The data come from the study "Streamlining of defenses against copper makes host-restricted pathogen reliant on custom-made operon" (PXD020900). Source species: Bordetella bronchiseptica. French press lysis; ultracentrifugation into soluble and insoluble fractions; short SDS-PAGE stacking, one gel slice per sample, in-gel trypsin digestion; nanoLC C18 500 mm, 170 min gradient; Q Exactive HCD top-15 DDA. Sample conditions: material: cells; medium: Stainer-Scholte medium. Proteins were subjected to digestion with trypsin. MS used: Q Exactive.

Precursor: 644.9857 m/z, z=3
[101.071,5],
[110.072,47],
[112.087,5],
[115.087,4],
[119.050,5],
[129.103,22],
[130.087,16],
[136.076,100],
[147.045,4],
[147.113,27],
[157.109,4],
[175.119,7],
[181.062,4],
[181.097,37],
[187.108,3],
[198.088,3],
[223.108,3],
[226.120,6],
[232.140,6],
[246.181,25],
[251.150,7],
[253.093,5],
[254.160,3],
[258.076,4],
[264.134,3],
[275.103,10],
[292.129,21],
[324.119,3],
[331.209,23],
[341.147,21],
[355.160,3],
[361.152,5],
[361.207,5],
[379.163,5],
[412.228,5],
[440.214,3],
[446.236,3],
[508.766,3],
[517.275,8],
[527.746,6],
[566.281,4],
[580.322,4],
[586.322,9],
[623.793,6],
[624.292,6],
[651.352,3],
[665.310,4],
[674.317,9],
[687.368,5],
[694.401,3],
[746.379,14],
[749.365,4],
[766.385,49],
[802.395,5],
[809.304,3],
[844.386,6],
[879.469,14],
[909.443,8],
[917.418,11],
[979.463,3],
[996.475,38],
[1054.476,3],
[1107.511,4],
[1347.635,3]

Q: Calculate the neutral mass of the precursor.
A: 1931.935 Da; that is (m/z − 1.00728) times 3.

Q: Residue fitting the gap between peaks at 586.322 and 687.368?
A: A residue mass of 101.048, that of threonine (T), matches the observed gap of 101.046.

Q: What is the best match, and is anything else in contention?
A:
#1 RPGTPAADLHDDTPQDVK [0.99]

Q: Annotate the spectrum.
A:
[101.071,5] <imm. Q>,
[110.072,47] <imm. H>,
[112.087,5] <imm. R-NH3>,
[115.087,4] <none>,
[119.050,5] <none>,
[129.103,22] <y1-H2O>,
[130.087,16] <y1-NH3>,
[136.076,100] <none>,
[147.045,4] <none>,
[147.113,27] <y1>,
[157.109,4] <none>,
[175.119,7] <none>,
[181.062,4] <none>,
[181.097,37] <none>,
[187.108,3] <none>,
[198.088,3] <none>,
[223.108,3] <none>,
[226.120,6] <none>,
[232.140,6] <none>,
[246.181,25] <y2>,
[251.150,7] <none>,
[253.093,5] <none>,
[254.160,3] <b2>,
[258.076,4] <none>,
[264.134,3] <none>,
[275.103,10] <none>,
[292.129,21] <none>,
[324.119,3] <none>,
[331.209,23] <none>,
[341.147,21] <internal PQD>,
[355.160,3] <internal PAAD>,
[361.152,5] <none>,
[361.207,5] <y3>,
[379.163,5] <none>,
[412.228,5] <b4>,
[440.214,3] <internal PQDV>,
[446.236,3] <none>,
[508.766,3] <b10 2+>,
[517.275,8] <none>,
[527.746,6] <y9 2+>,
[566.281,4] <b11 2+>,
[580.322,4] <b6>,
[586.322,9] <y5>,
[623.793,6] <b12 2+>,
[624.292,6] <b12 2+ isotope>,
[651.352,3] <b7>,
[665.310,4] <b13-H2O 2+>,
[674.317,9] <b13 2+>,
[687.368,5] <y6>,
[694.401,3] <none>,
[746.379,14] <none>,
[749.365,4] <b8-NH3>,
[766.385,49] <b8>,
[802.395,5] <y7>,
[809.304,3] <none>,
[844.386,6] <b16 2+>,
[879.469,14] <b9>,
[909.443,8] <none>,
[917.418,11] <y8>,
[979.463,3] <none>,
[996.475,38] <none>,
[1054.476,3] <y9>,
[1107.511,4] <none>,
[1347.635,3] <b13>
Probably co-isolated: YQSYTQADVGR, 2+, precursor 644.30. Ions: y1 175.119, y2 232.140, b2 292.129, y3 331.209, b3 379.163, y4 446.236, y5 517.275, y7 746.379, y8 909.443, y9 996.475